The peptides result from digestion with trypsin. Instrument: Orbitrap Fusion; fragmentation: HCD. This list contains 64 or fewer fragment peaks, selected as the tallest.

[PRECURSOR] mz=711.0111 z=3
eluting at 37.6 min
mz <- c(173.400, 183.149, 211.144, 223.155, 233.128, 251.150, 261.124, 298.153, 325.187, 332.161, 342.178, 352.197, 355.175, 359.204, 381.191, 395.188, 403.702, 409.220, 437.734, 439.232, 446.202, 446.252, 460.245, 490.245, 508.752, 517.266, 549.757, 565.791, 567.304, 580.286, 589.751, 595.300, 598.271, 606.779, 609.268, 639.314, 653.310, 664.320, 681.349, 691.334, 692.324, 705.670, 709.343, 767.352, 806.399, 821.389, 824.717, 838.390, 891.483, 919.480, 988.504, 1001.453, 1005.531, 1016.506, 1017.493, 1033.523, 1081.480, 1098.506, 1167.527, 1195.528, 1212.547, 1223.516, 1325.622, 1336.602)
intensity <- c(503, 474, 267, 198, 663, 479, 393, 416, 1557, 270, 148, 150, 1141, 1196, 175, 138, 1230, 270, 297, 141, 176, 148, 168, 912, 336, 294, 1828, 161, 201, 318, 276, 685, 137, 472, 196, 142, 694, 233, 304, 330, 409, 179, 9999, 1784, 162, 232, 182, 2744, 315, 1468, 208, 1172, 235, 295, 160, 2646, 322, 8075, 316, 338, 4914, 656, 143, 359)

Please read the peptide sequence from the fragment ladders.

The precursor at m/z 711.0111, charge 3+, has a neutral mass of 2130.011 Da.

With water plus a proton (19.018) as the starting point, the y ladder from the C-terminus reads:
y(n) 359.204: +340.186 = a gap, left open
y(n) 490.245: +131.041 = M
y(n) 653.310: +163.065 = Y
y(n) 767.352: +114.042 = N
y(n) 838.390: +71.038 = A
y(n) 1001.453: +163.063 = Y
y(n) 1098.506: +97.053 = P
y(n) 1212.547: +114.041 = N
y(n) 1325.622: +113.075 = L/I
Interval from the last y ion to the full peptide (MH+): 805.40 = a gap, left open

b series | from N-terminus | start H+ (1.007):
b2 251.150: +250.143 = a gap that may be H + L/I (this step gives no order)
b3 352.197: +101.047 = T
b4 409.220: +57.023 = G
b5 595.300: +186.080 = W
b6 709.343: +114.043 = N
b7 806.399: +97.056 = P
b8 919.480: +113.081 = L/I
b9 1033.523: +114.043 = N

The steps fix <gap 250.143>TGWNPLNPYANYM<gap 340.186>, where a mass stands for residues that they leave open. L stands for leucine or isoleucine, which have the same mass.

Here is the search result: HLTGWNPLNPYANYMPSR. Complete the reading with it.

250.143 Da is HL, whose residues add up to 250.143.
340.186 Da is PSR, whose residues add up to 340.186.
Calculated mass 2130.011 Da; observed 2130.011 Da.

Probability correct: 99%
Fragment annotation: internal-PL-CO at 183.149, internal-PL at 211.144, a2 at 223.155, internal-PY-CO at 233.128, b2 at 251.150, internal-PY at 261.124, b5++ at 298.153, internal-NPL at 325.187, internal-PYA at 332.161, y3-NH3 at 342.178, b3 at 352.197, b6++ at 355.175, y3 at 359.204, b7-NH3++ at 395.188, b7++ at 403.702, b4 at 409.220, internal-NPLN at 439.232, internal-NPYA at 446.202, b8++ at 460.245, y4 at 490.245, b9-NH3++ at 508.752, b9++ at 517.266, y9++ at 549.757, b10++ at 565.791, a5 at 567.304, b5 at 595.300, y10-NH3++ at 598.271, y10++ at 606.779, internal-PYANY at 609.268, y5 at 653.310, a6 at 681.349, b6-H2O at 691.334, b6 at 709.343, y6 at 767.352, b7 at 806.399, b14++ at 821.389, y7 at 838.390, a8 at 891.483, b8 at 919.480, y8 at 1001.453, a9 at 1005.531, b9 at 1033.523, y9-NH3 at 1081.480, y9 at 1098.506, y10-NH3 at 1195.528, y10 at 1212.547, y11 at 1325.622